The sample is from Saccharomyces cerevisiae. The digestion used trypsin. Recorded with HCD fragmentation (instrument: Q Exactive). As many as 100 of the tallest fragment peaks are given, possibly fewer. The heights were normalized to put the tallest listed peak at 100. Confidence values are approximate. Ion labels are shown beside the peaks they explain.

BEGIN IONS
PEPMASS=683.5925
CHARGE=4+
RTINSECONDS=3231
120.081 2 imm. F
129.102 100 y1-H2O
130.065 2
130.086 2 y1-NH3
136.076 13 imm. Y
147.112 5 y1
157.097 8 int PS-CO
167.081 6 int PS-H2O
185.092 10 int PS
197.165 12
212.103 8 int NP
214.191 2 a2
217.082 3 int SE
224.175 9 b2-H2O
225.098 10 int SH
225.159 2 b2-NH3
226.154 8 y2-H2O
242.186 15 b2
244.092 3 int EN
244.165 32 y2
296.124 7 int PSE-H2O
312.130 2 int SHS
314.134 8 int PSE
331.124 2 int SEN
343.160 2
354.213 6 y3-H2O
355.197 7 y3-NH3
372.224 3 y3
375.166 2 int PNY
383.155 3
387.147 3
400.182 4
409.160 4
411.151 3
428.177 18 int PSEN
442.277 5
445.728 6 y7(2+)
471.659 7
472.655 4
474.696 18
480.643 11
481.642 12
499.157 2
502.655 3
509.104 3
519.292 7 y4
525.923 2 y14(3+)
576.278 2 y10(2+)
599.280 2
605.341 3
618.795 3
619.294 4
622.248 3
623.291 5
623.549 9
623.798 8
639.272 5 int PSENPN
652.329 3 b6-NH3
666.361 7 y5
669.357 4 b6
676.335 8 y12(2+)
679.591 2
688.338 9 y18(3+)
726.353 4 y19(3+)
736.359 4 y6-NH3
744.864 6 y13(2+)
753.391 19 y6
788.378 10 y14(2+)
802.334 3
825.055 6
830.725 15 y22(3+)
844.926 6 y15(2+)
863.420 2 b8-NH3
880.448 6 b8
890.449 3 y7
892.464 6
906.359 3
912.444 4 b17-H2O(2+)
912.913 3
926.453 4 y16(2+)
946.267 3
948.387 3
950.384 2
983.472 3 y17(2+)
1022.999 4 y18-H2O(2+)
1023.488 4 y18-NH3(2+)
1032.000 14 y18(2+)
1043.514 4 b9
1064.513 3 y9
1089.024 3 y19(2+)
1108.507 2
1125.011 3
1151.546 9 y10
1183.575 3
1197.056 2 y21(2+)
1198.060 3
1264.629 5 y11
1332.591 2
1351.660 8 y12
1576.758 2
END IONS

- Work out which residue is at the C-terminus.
  K, that is, lysine.

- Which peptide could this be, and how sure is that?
  KLPSENPNYLSHSLSSSHSFFQPK - almost certain

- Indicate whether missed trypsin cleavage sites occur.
  Cleavage was missed after K1, for a total of 1.